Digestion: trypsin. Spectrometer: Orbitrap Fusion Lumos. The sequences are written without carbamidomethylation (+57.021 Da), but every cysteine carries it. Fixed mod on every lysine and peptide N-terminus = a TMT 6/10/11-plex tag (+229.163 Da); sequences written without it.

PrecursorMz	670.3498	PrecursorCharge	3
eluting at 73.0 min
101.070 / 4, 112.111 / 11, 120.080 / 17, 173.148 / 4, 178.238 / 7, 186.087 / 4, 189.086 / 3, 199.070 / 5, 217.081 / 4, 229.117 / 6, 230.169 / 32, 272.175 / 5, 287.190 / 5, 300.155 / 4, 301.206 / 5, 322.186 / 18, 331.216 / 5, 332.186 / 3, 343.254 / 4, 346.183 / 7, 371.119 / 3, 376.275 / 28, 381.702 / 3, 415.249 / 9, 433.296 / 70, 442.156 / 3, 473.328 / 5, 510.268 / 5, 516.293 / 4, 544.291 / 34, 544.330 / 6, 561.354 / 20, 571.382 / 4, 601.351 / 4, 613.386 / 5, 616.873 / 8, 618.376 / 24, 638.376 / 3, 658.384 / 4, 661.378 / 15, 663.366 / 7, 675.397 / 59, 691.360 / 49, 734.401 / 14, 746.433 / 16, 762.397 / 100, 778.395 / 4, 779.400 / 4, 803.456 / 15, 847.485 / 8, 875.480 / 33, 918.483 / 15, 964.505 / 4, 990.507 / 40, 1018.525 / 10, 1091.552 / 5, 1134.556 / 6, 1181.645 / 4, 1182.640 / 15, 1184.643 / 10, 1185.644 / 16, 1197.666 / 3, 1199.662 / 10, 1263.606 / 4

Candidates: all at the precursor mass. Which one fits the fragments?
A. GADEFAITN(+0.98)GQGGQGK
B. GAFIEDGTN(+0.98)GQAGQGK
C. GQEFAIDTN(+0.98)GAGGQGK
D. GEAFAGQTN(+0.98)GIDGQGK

GQEFAIDTN(+0.98)GAGGQGK, labeled C. Matching b and y ions: 7 for A, 5 for B, 19 for C and 7 for D.

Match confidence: high, 99%
Peak labels: 101.070 (Q immonium), 120.080 (F immonium), 186.087 (int GQ), 189.086 (int DT-CO), 199.070 (int DT-H2O), 217.081 (int DT), 229.117 (int ID), 230.169 (whole tag), 287.190 (b1+), 300.155 (int AID), 376.275 (y1+), 415.249 (b2+), 433.296 (y2+), 510.268 (y9++), 516.293 (a3+), 544.291 (b3+), 544.330 (y3-NH3+), 561.354 (y3+), 601.351 (y4-NH3+), 618.376 (y4+), 663.366 (a4+), 675.397 (y5+), 691.360 (b4+), 734.401 (a5+), 746.433 (y6+), 762.397 (b5+), 803.456 (y7+), 847.485 (a6+), 875.480 (b6+), 918.483 (y8+), 990.507 (b7+), 1091.552 (b8+), 1134.556 (y10+), 1263.606 (b10+)